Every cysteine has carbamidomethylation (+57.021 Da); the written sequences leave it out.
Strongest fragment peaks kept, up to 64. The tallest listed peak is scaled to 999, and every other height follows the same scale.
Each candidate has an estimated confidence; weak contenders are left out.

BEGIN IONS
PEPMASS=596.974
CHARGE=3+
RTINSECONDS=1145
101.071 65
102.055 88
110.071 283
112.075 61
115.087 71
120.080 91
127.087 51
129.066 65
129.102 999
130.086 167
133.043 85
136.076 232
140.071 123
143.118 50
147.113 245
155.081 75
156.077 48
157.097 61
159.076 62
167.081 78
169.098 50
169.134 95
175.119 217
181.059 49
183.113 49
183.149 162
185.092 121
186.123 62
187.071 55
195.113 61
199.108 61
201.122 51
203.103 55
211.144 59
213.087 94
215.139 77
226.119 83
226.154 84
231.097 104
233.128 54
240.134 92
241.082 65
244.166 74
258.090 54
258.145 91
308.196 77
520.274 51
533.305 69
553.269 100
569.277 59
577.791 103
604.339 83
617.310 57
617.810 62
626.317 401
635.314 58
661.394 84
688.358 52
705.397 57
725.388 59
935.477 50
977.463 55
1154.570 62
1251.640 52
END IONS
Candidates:
1. ETPPLPPACTKQGHQK (confidence 0.90)
Elemental formula: C77H125N23O24S; Theoretical neutral mass: 1787.8989 Da; Backbone bonds with an ion: 4 of 15; Observed mass: 1787.900 Da; Residues whose order the peaks leave open: E1-T2, P3-L5, P7-Q15
Peaks accounted for:
| m/z | ion |
|---|---|
| 147.11 | y1 |
| 1154.57 | y10 |
| 577.79 | y10^2+ |
| 626.32 | y11^2+ |
| 231.10 | b2 |
| 129.10 | y1-H2O |
| 130.09 | y1-NH3 |
| 258.15 | y2-NH3 |
| 569.28 | y10-NH3^2+ |
| 617.31 | y11-H2O^2+ |
| 617.81 | y11-NH3^2+ |
| 213.09 | b2-H2O |
| 520.27 | b5-H2O |
| 102.06 | a1 |
| 203.10 | a2 |
| 308.20 | int(PPL) |
| 101.07 | imm(Q) |
| 110.07 | imm(H) |
| 133.04 | imm(C(cam)) |

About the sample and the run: Conditions of this sample: run type: standard. Dissociation method: HCD. Source: synthetic peptides.